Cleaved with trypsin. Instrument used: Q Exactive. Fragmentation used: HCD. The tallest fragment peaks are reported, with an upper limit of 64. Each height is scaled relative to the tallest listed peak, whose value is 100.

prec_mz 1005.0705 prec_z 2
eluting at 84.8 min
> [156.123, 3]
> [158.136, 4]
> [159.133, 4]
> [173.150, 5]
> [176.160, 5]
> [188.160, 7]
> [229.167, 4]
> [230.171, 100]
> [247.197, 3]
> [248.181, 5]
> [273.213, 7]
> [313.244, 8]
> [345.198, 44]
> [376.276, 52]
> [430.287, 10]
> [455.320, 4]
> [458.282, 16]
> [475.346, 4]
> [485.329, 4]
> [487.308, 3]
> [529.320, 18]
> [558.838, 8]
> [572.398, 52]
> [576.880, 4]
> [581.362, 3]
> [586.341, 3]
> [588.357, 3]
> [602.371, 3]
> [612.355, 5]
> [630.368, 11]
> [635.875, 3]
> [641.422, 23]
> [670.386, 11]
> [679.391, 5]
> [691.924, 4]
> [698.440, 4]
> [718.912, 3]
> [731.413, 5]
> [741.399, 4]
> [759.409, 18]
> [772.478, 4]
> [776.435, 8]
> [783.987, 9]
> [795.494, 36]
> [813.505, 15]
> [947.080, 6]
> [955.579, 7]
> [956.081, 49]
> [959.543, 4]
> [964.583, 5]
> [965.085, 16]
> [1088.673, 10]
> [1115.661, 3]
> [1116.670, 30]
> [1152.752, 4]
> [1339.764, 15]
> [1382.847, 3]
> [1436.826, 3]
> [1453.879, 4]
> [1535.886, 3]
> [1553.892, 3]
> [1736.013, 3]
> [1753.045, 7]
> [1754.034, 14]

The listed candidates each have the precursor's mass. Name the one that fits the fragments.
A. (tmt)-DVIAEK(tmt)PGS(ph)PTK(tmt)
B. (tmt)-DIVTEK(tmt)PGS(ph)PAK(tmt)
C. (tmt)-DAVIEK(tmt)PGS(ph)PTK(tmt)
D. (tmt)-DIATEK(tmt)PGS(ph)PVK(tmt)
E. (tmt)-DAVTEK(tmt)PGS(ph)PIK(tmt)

D
b and y ions matched to peaks: 2 for A, 4 for B, 2 for C, 12 for D and 2 for E.

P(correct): 0.99
Ions assigned: tag ion at 230.171, b1 at 345.198, y1 at 376.276, a2 at 430.287, internal-K(tmt)P at 455.320, b2 at 458.282, y2 at 475.346, internal-EK(tmt) at 487.308, b3 at 529.320, b6^2+ at 558.838, y3 at 572.398, y7-H3PO4^2+ at 576.880, internal-TEK(tmt) at 588.357, a4 at 602.371, b4-H2O at 612.355, b4 at 630.368, b8^2+ at 635.875, y4-H3PO4 at 641.422, b9-H3PO4^2+ at 670.386, y9-H3PO4^2+ at 691.924, y5-H3PO4 at 698.440, b10-H3PO4^2+ at 718.912, a5 at 731.413, b5-H2O at 741.399, b5 at 759.409, y10^2+ at 776.435, y11-H3PO4^2+ at 783.987, y6-H3PO4 at 795.494, precursor-H3PO4^2+ at 956.081, a6 at 1088.673, b6 at 1116.670, y7-H3PO4 at 1152.752, b9-H3PO4 at 1339.764, y9-H3PO4 at 1382.847, b10-H3PO4 at 1436.826, y10-H3PO4 at 1453.879, b11-H3PO4 at 1535.886